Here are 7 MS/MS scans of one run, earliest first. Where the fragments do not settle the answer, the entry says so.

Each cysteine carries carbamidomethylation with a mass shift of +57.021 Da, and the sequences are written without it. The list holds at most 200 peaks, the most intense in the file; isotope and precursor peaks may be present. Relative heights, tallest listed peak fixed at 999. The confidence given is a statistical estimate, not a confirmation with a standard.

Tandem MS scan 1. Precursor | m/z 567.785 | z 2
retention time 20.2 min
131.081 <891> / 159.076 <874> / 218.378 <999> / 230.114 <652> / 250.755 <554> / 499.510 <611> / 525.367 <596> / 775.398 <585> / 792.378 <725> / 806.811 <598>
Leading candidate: SAAIVSQDSEK 0.75
Ions assigned:
* 131.081 = a2
* 159.076 = b2
* 230.114 = b3
* 792.378 = y7

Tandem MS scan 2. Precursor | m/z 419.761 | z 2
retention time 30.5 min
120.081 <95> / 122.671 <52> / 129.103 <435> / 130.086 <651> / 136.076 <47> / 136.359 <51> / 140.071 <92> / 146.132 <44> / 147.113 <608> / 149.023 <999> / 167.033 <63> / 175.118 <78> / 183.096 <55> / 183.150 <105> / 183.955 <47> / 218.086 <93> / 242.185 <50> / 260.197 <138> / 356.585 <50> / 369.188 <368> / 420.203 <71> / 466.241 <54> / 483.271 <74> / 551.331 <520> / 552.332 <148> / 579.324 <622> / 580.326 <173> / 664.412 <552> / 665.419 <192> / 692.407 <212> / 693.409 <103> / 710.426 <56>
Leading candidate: HISQLLK 0.45 / KALHELK 0.05
Ions assigned, taking the likeliest candidate:
* 129.103 = y1-H2O
* 130.086 = y1-NH3
* 147.113 = y1
* 242.185 = y2-H2O
* 260.197 = y2
* 466.241 = b4
* 551.331 = a5
* 552.332 = a5 iso1
* 579.324 = b5
* 580.326 = b5 iso1
* 664.412 = a6
* 665.419 = a6 iso1
* 692.407 = b6
* 693.409 = b6 iso1

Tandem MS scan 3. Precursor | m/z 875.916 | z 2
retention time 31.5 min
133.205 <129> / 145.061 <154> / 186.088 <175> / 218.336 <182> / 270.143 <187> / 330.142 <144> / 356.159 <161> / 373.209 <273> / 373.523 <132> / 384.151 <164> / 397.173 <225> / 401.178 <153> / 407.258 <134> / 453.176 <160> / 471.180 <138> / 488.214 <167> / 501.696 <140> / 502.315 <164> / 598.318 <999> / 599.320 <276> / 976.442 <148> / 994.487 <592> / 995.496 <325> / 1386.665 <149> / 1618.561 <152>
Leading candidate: SGANASPATPPSN(deam)GPAPEK 0.75
Ions assigned:
* 145.061 = b2
* 186.088 = AN internal
* 270.143 = PAT internal
* 330.142 = b4
* 373.209 = y3
* 384.151 = b5-NH3
* 397.173 = PPSN(deam) internal
* 401.178 = b5
* 471.180 = b6-NH3
* 488.214 = b6
* 598.318 = y6
* 599.320 = y6 iso1
* 994.487 = y10
* 995.496 = y10 iso1

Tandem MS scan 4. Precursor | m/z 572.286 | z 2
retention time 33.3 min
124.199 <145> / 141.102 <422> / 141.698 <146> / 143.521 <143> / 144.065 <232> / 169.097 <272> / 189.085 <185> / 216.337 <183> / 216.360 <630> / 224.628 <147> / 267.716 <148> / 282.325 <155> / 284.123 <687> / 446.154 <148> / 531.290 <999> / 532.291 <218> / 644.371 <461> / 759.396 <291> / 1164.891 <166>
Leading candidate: DTPADLPASTR 0.90
Ions assigned:
* 189.085 = a2
* 284.123 = PAD internal
* 531.290 = y5
* 532.291 = y5 iso1
* 644.371 = y6
* 759.396 = y7

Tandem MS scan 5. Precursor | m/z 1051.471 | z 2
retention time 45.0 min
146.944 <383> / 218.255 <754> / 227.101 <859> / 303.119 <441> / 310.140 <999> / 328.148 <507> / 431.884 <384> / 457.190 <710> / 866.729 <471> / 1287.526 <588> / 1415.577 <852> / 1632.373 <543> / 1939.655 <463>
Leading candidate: TAGTNEHMETSGAQPETEIV 0.60
Ions assigned:
* 1287.526 = b13
* 1415.577 = b14

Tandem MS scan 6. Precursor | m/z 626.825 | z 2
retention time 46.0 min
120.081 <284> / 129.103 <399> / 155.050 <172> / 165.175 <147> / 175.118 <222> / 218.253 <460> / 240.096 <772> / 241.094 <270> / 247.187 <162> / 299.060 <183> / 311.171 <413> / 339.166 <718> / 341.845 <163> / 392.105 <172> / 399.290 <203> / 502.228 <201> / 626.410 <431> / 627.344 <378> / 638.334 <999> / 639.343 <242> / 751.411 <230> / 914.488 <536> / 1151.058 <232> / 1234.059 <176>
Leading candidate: (fo)-NPVYIPHTAGR 0.85
Ions assigned:
* 175.118 = y1
* 240.096 = b2
* 311.171 = a3
* 339.166 = b3
* 502.228 = b4
* 638.334 = y6
* 639.343 = y6 iso1
* 751.411 = y7
* 914.488 = y8

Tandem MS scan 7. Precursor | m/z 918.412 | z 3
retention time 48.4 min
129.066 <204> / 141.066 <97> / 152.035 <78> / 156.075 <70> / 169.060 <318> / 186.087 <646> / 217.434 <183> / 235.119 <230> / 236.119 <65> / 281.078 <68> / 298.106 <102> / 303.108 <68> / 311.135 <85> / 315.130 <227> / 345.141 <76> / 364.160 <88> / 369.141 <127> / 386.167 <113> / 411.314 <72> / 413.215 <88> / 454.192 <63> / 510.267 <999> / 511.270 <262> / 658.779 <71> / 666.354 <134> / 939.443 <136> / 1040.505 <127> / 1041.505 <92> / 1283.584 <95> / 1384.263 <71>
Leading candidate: GQEAQGDGLTGAN(deam)GNVNETGTDGVPHEK 0.70 / GQEAQGDGLTGANGN(deam)VNETGTDGVPHEK 0.15
Ions assigned, taking the likeliest candidate:
* 129.066 = GA internal
* 169.060 = b2-NH3
* 186.087 = b2
* 235.119 = PH internal
* 298.106 = b3-NH3
* 315.130 = b3
* 345.141 = NET internal
* 364.160 = PHE internal
* 369.141 = b4-NH3
* 386.167 = b4
* 413.215 = y3
* 510.267 = y4
* 511.270 = y4 iso1
* 666.354 = y6
* 939.443 = y9
* 1040.505 = y10
* 1041.505 = y10 iso1
* 1283.584 = y12

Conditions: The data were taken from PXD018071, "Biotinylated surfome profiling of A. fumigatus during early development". The sample was sourced from Aspergillus fumigatus CEA10. Sample conditions: strain: CEA10; extract: SDS buffer extract. Proteins were cut into peptides with trypsin. Analysis was carried out on Q Exactive HF.